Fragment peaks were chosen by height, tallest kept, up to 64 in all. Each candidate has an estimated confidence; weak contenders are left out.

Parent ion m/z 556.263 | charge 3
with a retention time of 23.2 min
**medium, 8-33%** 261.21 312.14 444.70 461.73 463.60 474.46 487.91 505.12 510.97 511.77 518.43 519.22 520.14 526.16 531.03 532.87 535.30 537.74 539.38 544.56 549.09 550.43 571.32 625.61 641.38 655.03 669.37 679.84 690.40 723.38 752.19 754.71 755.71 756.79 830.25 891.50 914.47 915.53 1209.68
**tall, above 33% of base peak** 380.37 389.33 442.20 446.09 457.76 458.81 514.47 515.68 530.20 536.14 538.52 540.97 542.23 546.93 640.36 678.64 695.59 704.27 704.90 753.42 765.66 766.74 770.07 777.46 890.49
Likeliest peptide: HC(+71.04)SQLIHHSYEGGK (prob. 90%)
Modifications: propionamide on C2
Chemical formula: C71H107N23O22S
Calculated mass: 1665.7682 Da
Protein's organism: Canis lupus
Observed mass: 1665.767 Da
Fragment assignments: y3 = 261.21; y7 = 777.46; y7++ = 389.33; y8 = 914.47; y8++ = 457.76; y12++ = 678.64; y13++ = 765.66; y13+++ = 510.97; b2 = 312.14; b6 = 753.42; b7 = 890.49; b7++ = 446.09; b11++ = 704.27; y5-H2O = 535.30; y12-H2O++ = 669.37; b12-H2O++ = 723.38; y9++ or b8++ = 514.47; y6 or b5 = 640.36; precursor-H2O+++ = 550.43; b7 M+1 = 891.50

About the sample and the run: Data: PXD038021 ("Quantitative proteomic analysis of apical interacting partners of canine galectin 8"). Taxon: Canis lupus familiaris. Recorded for this sample: treatment: GST-galectin 8 pull-down; extract: apical biotinylation and two-step affinity purification. Proteolysis: trypsin. Spectra were acquired by CID fragmentation; the instrument was LTQ Orbitrap Elite. The fragment scans are low resolution (about ±0.5 m/z).